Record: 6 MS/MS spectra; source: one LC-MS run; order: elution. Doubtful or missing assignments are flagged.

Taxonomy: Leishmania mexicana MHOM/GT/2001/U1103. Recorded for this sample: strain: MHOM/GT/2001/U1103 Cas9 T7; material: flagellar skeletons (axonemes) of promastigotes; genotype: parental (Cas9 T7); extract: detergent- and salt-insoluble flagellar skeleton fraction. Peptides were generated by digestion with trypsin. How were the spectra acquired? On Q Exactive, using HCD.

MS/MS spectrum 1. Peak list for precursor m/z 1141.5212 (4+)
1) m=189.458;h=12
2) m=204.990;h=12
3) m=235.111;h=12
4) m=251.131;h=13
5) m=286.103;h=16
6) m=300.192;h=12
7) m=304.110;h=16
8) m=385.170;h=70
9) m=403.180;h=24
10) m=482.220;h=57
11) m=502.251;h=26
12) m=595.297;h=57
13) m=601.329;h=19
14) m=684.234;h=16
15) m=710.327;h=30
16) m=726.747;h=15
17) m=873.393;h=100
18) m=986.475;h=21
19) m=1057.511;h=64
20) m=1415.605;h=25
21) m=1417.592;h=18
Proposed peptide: VSDTVVEPYNTTLSVHQLVENSDESMC[Carbamidomethyl]IDNEALYDIC[Carbamidomethyl]FR
Match confidence: 90%
Runners-up: -
Marked peaks:
| m/z | ion |
|---|---|
| 873.393 | y6 |
| 385.170 | b4-18 |
| 1057.511 | y8 |
| 595.297 | y4 |
| 482.220 | y3 |
| 710.327 | y5 |
| 502.251 | b5 |
| 1415.605 | y11 |
| 403.180 | b4 |
| 986.475 | y7 |
| 601.329 | b6 |
| 300.192 | internal TVV |

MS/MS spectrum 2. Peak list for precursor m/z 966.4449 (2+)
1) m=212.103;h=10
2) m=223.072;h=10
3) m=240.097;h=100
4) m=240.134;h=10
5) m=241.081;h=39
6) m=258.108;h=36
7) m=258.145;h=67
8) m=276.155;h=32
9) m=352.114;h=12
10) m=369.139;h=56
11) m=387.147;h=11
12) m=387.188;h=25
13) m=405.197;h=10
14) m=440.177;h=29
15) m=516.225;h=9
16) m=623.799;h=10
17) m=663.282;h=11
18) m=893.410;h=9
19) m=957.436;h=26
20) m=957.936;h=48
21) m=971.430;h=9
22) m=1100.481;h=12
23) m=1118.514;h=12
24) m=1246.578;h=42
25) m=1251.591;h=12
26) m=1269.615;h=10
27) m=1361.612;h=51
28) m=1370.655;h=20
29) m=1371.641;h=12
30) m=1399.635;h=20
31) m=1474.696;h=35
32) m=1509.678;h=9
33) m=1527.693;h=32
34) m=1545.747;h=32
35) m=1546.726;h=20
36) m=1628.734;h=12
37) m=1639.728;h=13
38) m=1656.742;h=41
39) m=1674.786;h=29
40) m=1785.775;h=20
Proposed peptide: EQEALDQARVEEEEEK
Match confidence: 99%
Runners-up: -
Marked peaks:
| m/z | ion |
|---|---|
| 240.097 | b2-18 |
| 258.145 | y2-18 |
| 369.139 | b3-18 |
| 1361.612 | y11 |
| 957.936 | p-17(2+) |
| 1246.578 | y10 |
| 1656.742 | b14 |
| 241.081 | b2-17 |
| 258.108 | b2 |
| 1474.696 | y12 |
| 1545.747 | y13 |
| 1527.693 | b13 |
| 276.155 | y2 |
| 440.177 | b4-18 |
| 1674.786 | y14 |
| 957.436 | p-18(2+) |
| 387.188 | y3-18 |
| 1785.775 | b15 |
| 1639.728 | b14-17 |
| 1118.514 | y9 |
| 1251.591 | b11-18 |
| 1628.734 | a14 |
| 663.282 | y5 |
| 387.147 | b3 |
| 623.799 | y10(2+) |
| 1269.615 | b11 |
| 405.197 | y3 |
| 1509.678 | b13-18 |
| 516.225 | y4-18 |
| 893.410 | b15(2+) |

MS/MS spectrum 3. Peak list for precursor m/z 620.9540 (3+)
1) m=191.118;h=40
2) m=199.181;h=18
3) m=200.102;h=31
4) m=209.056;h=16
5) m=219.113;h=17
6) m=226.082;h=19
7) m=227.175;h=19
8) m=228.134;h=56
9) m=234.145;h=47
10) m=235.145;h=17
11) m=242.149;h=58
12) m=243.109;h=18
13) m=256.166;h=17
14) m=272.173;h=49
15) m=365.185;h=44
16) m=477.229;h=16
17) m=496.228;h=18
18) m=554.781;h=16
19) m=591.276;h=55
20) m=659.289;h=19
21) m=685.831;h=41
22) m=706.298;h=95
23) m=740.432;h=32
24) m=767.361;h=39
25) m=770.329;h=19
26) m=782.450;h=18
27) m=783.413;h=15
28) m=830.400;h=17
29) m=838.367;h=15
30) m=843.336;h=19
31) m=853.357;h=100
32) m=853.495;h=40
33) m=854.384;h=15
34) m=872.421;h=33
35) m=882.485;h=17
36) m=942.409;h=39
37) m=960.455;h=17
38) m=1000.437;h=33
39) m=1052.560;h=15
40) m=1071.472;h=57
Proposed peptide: NQALRDSSMAQYMMSK
Match confidence: 90%
Runners-up: -
Marked peaks:
| m/z | ion |
|---|---|
| 234.145 | y2 |
| 365.185 | y3 |
| 872.421 | b8 |
| 226.082 | b2-17 |
| 659.289 | y5 |
| 496.228 | y4 |
| 243.109 | b2 |

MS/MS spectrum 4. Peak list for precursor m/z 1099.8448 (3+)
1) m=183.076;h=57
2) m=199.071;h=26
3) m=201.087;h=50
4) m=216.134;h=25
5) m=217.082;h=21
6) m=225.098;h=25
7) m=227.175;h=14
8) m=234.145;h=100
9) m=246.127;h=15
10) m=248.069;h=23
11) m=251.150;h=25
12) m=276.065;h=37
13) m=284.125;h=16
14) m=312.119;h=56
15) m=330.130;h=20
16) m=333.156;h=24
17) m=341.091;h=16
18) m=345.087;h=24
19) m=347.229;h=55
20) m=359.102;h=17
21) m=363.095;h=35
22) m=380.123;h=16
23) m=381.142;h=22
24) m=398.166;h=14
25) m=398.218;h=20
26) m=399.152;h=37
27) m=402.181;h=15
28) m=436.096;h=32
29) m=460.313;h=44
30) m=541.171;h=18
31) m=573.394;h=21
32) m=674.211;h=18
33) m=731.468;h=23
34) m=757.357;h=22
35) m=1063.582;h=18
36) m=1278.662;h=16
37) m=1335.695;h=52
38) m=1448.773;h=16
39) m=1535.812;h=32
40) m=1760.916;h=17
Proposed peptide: EAESC[Carbamidomethyl]DC[Carbamidomethyl]LQGFQLSHSLGGGTGSGMGTLLISK
Match confidence: 90%
Runners-up: -
Marked peaks:
| m/z | ion |
|---|---|
| 234.145 | y2 |
| 183.076 | b2-18 |
| 312.119 | b3-18 |
| 347.229 | y3 |
| 1335.695 | y15 |
| 201.087 | b2 |
| 460.313 | y4 |
| 276.065 | internal C[Carbamidomethyl]D |
| 399.152 | b4-18 |
| 363.095 | internal SC[Carbamidomethyl]D |
| 1535.812 | y17 |
| 436.096 | internal C[Carbamidomethyl]DC[Carbamidomethyl] |
| 199.071 | internal ES-18 |
| 225.098 | internal SH |
| 216.134 | y2-18 |
| 333.156 | internal QGF |
| 345.087 | internal SC[Carbamidomethyl]D-18 |
| 731.468 | y7 |
| 248.069 | internal SC[Carbamidomethyl] |
| 573.394 | y5 |
| 217.082 | internal ES |
| 330.130 | b3 |
| 674.211 | b6-18 |
| 1063.582 | y11 |
| 1448.773 | y16 |
| 1278.662 | y14 |
| 402.181 | internal C[Carbamidomethyl]LQ |
| 227.175 | internal LL |

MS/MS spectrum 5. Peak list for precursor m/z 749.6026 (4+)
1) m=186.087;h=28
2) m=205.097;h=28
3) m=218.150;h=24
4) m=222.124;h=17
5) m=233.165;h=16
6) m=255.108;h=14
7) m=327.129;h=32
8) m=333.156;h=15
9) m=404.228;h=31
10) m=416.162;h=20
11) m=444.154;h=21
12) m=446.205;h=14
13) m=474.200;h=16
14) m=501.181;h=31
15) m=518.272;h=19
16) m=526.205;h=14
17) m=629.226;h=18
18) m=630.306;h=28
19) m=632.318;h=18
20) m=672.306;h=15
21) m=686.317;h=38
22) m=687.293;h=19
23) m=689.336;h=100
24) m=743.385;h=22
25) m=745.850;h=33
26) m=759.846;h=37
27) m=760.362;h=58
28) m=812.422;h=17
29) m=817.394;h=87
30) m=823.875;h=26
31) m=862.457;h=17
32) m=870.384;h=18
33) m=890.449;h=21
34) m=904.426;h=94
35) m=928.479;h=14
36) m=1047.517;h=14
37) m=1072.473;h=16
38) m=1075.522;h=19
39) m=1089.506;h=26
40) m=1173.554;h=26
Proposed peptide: unknown

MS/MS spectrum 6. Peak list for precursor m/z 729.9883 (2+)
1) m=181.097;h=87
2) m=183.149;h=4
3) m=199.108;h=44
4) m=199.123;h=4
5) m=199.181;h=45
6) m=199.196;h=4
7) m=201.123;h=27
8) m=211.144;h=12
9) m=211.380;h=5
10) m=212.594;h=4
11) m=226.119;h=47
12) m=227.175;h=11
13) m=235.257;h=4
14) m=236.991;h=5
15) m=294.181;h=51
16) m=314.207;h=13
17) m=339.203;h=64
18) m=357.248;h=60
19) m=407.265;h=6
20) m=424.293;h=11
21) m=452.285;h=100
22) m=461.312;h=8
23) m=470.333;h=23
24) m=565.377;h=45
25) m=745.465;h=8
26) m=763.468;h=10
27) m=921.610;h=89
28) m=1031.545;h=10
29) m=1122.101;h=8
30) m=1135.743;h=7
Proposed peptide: ILPTIPQLIIPIK
Match confidence: 90%
Runners-up: -
Marked peaks:
| m/z | ion |
|---|---|
| 452.285 | internal IPQL |
| 921.610 | y8 |
| 339.203 | internal IPQ |
| 357.248 | y3 |
| 199.181 | a2 |
| 470.333 | y4 |
| 227.175 | b2 |
| 763.468 | b7 |
| 461.312 | y8(2+) |
| 745.465 | b7-18 |
| 1135.743 | y10 |
| 407.265 | b4-18 |